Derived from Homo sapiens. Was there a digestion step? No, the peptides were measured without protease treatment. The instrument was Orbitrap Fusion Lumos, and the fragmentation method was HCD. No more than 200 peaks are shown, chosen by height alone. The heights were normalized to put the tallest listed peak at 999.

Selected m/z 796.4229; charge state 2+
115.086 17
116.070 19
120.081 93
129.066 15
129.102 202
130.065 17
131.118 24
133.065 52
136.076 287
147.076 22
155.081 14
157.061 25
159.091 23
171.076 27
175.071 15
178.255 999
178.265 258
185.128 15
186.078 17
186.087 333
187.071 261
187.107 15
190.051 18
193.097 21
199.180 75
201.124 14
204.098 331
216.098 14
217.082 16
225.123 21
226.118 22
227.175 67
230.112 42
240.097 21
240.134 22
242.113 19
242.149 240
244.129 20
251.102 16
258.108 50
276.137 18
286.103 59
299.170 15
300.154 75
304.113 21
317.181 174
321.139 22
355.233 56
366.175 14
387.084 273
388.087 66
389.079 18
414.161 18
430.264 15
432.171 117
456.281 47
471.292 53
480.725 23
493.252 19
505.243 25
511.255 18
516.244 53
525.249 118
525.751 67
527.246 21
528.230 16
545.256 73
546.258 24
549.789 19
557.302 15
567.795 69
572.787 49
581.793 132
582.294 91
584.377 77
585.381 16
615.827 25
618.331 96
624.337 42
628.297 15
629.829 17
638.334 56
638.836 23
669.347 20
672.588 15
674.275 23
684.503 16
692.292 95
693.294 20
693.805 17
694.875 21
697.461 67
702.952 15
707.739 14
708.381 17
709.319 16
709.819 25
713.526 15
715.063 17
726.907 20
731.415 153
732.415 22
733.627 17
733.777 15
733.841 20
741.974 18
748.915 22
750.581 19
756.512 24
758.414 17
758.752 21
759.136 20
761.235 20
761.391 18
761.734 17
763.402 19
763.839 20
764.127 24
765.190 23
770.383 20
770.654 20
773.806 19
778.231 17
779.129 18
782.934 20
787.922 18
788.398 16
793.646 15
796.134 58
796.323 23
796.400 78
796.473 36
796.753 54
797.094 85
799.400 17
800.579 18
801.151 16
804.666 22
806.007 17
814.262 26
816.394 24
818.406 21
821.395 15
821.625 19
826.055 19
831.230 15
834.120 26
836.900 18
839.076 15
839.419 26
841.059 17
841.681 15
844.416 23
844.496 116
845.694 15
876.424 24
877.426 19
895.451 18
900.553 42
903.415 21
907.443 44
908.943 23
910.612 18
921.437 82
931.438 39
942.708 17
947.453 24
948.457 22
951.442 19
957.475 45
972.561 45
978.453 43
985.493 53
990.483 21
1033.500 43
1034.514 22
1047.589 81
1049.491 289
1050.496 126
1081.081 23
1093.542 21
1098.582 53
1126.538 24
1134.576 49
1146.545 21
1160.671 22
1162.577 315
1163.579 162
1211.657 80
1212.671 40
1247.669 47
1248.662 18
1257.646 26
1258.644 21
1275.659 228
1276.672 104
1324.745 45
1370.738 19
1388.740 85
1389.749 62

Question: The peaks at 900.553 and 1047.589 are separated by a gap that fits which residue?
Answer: For a gap of 147.036, the match is methionine (M) with oxidation, with residue mass 147.035.

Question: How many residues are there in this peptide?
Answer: 15 residues in total.

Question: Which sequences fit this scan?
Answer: SSEQIM[Oxidation]KTGALLLQG
Posterior probability: 0.99
Competing matches: none

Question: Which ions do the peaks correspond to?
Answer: 147.076 a2, 157.061 b2-H2O, 175.071 b2, 186.087 y2-H2O, 187.071 y2-NH3, 204.098 y2, 230.112 int TGA, 242.149 int GAL, 286.103 b3-H2O, 299.170 y3-H2O, 300.154 y3-NH3, 304.113 b3, 317.181 y3, 355.233 int LLQ, 414.161 b4-H2O, 430.264 y4, 432.171 b4, 480.725 b9-H2O++, 516.244 b10-H2O++, 525.249 b10++, 525.751 b10++ iso1, 527.246 b5-H2O, 528.230 b5-NH3, 545.256 b5, 546.258 b5 iso1, 572.787 b11-H2O++, 581.793 b11++, 582.294 b11++ iso1, 628.297 b6-CH4SO, 638.334 b12++, 638.836 b12++ iso1, 674.275 b6-H2O, 692.292 b6, 693.294 b6 iso1, 694.875 b13++, 900.553 y9, 903.415 b8-H2O, 921.437 b8, 978.453 b9, 985.493 b10-CH4SO, 1047.589 y10, 1049.491 b10, 1050.496 b10 iso1, 1098.582 b11-CH4SO, 1134.576 a11, 1160.671 y11, 1162.577 b11, 1163.579 b11 iso1, 1211.657 b12-CH4SO, 1212.671 b12-CH4SO iso1, 1247.669 a12, 1248.662 a12 iso1, 1257.646 b12-H2O, 1258.644 b12-H2O iso1, 1275.659 b12, 1276.672 b12 iso1, 1324.745 b13-CH4SO, 1370.738 b13-H2O, 1388.740 b13, 1389.749 b13 iso1

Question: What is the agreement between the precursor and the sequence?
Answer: Theory gives m/z 796.4216; the error is then +1.6 ppm.

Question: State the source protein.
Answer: Apoptosis regulator BAX (BAX, Q07812), residues 15 to 29.

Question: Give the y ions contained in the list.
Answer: y2, y3, y4, y9, y10 and y11.

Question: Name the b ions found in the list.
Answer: b2, b3, b4, b5, b6, b8, b9, b10, b11, b12 and b13.